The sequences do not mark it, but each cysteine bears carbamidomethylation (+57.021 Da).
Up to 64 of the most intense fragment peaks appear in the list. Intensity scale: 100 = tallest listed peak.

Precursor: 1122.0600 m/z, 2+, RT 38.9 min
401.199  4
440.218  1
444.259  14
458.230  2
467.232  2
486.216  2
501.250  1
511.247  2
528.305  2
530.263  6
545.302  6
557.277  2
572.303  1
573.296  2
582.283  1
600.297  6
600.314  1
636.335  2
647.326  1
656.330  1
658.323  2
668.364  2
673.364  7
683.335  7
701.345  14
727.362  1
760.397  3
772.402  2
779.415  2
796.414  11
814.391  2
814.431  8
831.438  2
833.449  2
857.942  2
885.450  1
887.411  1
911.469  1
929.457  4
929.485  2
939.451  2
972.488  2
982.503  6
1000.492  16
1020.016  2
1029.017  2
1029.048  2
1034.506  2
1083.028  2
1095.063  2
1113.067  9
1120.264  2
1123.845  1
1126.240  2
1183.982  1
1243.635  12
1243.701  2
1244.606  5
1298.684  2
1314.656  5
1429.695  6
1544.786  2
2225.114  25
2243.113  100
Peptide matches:
  DALTGAATLDAPISDASGATPTAR, 0.99
Modifications: none
Bonds covered: 15 of 23
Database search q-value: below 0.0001
Order taken from the database: D1-A2, P12-D15, G18-A19, P21-R24
Marked peaks: 401.199 b4; 440.218 b5-H2O; 444.259 y4; 458.230 b5; 511.247 b6-H2O; 545.302 y5; 572.303 a7; 582.283 b7-H2O; 600.297 b7; 656.330 y7-NH3; 673.364 y7; 683.335 b8-H2O; 701.345 b8; 760.397 y8; 796.414 b9-H2O; 814.391 y9-NH3; 814.431 b9; 831.438 y9; 857.942 y18++; 929.457 b10; 972.488 y21++; 982.503 b11-H2O; 1000.492 b11; 1020.016 y22-H2O++; 1029.017 y22++; 1113.067 p-H2O++; 1243.635 y13; 1314.656 y14; 1429.695 y15; 2243.113 p

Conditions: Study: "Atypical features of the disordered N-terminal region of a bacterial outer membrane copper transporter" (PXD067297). The sample was prepared from Caulobacter vibrioides NA1000. Experimental condition: strain: NA1000; medium: PYE. Protein digestion was performed with trypsin. The mass spectrometer was timsTOF Pro.